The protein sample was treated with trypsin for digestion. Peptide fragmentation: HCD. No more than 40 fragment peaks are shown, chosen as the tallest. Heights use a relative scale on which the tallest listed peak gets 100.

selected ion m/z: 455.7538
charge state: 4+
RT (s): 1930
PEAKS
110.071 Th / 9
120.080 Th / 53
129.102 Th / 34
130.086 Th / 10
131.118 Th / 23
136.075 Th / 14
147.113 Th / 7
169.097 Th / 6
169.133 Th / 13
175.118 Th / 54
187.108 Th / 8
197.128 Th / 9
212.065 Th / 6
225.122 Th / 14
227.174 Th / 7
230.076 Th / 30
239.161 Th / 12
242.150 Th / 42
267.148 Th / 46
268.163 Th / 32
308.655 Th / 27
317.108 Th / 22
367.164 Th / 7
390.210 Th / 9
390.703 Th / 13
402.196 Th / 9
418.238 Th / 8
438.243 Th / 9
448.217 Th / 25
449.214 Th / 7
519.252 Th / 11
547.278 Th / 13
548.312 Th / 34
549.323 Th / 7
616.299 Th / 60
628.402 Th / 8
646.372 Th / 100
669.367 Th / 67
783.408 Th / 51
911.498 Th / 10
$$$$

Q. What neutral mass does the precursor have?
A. Take the m/z, subtract 1.00728, multiply what remains by 4, and you get 1818.986 Da.

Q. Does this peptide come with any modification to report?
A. None to report.

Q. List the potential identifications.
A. {"VSDNLPVAIKHVEKDR": "99%"}

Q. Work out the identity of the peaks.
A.
- 175.118: y1 +R
- 418.238: y3 +KD
- 547.278: y4 +E
- 783.408: y6 +HV
- 911.498: y7 +K
- 548.312: y9²⁺ +AI
- 646.372: y11²⁺ +PV
- 187.108: b2 +VS
- 169.097: b2-H2O
- 268.163: int. PVA
- 317.108: int. SDN
- 110.071: imm H

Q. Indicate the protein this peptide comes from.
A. Serine/threonine-protein kinase pim-1 (PIM1, P11309), residues 58 to 73.

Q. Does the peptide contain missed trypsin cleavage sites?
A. 2 altogether: after K10 and K14.

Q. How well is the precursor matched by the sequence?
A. Calculated m/z: 455.7561; error: -5.0 ppm.

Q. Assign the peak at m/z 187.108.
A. mz=187.108; ion=b2; description=the first 2 residues (VS), charge 1+